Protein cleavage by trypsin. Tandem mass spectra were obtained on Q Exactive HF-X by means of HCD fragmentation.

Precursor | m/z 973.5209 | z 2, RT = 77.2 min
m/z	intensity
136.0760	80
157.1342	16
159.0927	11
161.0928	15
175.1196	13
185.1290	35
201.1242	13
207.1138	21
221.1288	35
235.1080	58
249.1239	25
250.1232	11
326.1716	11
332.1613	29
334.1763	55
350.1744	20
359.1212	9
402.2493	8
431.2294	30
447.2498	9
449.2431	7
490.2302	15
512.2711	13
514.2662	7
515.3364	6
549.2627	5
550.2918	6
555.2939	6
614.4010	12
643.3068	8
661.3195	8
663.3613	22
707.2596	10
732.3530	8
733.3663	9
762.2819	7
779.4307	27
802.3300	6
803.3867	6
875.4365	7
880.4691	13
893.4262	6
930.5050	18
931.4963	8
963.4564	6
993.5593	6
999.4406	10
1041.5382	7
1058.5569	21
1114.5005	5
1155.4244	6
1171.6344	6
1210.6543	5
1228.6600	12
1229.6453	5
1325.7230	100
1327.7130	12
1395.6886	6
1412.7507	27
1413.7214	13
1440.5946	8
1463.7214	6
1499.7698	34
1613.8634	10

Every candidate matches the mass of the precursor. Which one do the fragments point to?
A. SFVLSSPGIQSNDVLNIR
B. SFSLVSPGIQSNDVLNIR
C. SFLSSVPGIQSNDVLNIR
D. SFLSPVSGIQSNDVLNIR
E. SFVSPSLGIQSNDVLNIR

A, i.e. SFVLSSPGIQSNDVLNIR. b and y ions matched: 14 for A, 12 for B, 11 for C, 9 for D and 10 for E.

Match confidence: very high, 99%
Peaks accounted for: 175.12 -> y1 | 201.12 -> int LS | 207.11 -> a2 | 235.11 -> b2 | 334.18 -> b3 | 402.25 -> y3 | 515.34 -> y4 | 614.40 -> y5 | 663.36 -> y12++ | 930.51 -> y8 | 1041.54 -> y9-NH3 | 1058.56 -> y9 | 1171.63 -> y10 | 1210.65 -> y11-H2O | 1228.66 -> y11 | 1325.72 -> y12 | 1412.75 -> y13 | 1413.72 -> b14-H2O | 1499.77 -> y14